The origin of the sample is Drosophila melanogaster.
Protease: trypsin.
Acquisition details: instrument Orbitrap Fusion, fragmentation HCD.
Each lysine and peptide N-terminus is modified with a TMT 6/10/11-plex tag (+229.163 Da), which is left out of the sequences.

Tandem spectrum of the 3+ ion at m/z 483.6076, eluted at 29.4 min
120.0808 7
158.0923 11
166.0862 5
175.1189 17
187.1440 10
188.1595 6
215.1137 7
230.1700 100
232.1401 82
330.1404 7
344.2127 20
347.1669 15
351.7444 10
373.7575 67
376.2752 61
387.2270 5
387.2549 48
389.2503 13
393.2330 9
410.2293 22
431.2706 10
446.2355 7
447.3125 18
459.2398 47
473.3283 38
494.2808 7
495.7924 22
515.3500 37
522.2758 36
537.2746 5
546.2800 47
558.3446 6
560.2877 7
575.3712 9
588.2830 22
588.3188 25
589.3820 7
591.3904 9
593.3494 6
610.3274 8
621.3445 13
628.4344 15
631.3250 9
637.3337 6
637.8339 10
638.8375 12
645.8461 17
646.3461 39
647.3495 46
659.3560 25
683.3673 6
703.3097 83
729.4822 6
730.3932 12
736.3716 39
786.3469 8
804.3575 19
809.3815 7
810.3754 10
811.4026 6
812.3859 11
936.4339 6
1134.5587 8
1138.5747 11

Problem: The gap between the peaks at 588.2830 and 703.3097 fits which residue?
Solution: The peaks are 115.0267 apart, matching aspartate (D) with residue mass 115.0269.

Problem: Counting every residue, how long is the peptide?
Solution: 8 residues.

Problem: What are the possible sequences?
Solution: NDEDTLRK
Certainty: 0.99

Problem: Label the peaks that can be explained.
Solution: 376.2752 = y1, 373.7575 = y4++, 431.2706 = y5++, 495.7924 = y6++, 344.2127 = b1, 459.2398 = b2, 588.2830 = b3, 703.3097 = b4, 804.3575 = b5, 537.2746 = b7++, 515.3500 = y2-NH3, 628.4344 = y3-NH3, 729.4822 = y4-NH3, 786.3469 = b5-H2O, 560.2877 = a3, 230.1700 = whole tag

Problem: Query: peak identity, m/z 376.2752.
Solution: Peak m/z 376.2752 -> y1: the last residue (K), charge 1+.

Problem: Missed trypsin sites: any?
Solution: 1 altogether: after R7.